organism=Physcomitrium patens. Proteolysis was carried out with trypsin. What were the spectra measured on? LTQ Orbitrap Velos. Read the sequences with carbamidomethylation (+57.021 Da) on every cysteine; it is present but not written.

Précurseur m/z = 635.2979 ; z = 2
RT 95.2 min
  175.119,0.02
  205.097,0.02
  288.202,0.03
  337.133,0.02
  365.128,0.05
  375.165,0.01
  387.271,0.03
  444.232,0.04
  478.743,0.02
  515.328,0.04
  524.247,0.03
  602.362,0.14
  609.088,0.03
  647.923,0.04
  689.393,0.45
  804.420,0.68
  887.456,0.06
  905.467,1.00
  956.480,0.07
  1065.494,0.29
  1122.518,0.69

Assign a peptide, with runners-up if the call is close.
{"FGCTDSSQVLR": "99%"}

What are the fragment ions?
175.119,y(1)+
288.202,y(2)+
387.271,y(3)+
515.328,y(4)+
602.362,y(5)+
689.393,y(6)+
804.420,y(7)+
905.467,y(8)+
1065.494,y(9)+
1122.518,y(10)+
205.097,b(2)+
365.128,b(3)+
887.456,y(8)-H2O+
444.232,y(8)-H2O++
524.247,y(9)-H2O++
337.133,a(3)+

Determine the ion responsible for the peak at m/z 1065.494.
The m/z 1065.494 peak is y(9)+, meaning the last 9 residues (CTDSSQVLR), charge 1+.

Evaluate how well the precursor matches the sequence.
The expected m/z is 635.2982, making the error -0.5 ppm.